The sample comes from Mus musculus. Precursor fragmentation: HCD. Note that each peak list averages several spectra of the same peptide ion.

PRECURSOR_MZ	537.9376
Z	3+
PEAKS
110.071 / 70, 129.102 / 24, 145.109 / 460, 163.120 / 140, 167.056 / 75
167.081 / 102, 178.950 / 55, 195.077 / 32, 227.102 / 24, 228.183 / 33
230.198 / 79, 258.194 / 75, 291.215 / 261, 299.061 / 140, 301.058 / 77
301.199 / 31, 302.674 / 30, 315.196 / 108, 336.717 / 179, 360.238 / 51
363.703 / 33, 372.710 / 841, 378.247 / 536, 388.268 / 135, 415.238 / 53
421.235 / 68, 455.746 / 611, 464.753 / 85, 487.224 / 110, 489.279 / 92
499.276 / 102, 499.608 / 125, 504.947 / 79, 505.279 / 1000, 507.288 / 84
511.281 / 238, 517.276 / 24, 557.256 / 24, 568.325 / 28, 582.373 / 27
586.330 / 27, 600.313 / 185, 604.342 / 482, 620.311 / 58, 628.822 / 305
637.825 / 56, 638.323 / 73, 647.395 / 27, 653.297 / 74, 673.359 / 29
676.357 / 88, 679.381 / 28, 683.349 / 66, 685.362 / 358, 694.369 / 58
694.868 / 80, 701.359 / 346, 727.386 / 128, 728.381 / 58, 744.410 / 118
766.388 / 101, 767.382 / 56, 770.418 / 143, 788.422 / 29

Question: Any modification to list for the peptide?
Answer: Yes, as follows: an iTRAQ 4-plex tag on the N-terminus, phosphorylation on S7 and an iTRAQ 4-plex tag on K11.

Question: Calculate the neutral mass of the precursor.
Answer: 1610.791 Da, the result of (m/z minus 1.00728) times 3.

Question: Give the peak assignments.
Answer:
m/z 291.215: y_1 +K[iTRAQ4plex]
m/z 378.247: y_2 +S
m/z 507.288: y_3 +E
m/z 604.342: y_4 +P
m/z 302.674: y_4^2
m/z 258.194: b_1 +[iTRAQ4plex]-I
m/z 315.196: b_4^2 +SQR
m/z 744.410: b_5 +D
m/z 372.710: b_5^2
m/z 421.235: b_6^2 +P
m/z 360.238: y_2-18
m/z 489.279: y_3-18
m/z 586.330: y_4-18
m/z 673.359: y_5-98
m/z 770.418: y_6-98
m/z 628.822: y_10-98^2
m/z 727.386: b_5-17
m/z 363.703: b_5-18^2
m/z 455.746: b_7-98^2
m/z 230.198: a_1
m/z 505.279: precursor-98^3
m/z 227.102: int PE
m/z 487.224: int SQRD
m/z 145.109: intact tag
m/z 728.381: b_5-17+i

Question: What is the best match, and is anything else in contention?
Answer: {"[iTRAQ4plex]-ISQRDPS[Phospho]PESK[iTRAQ4plex]": 0.99}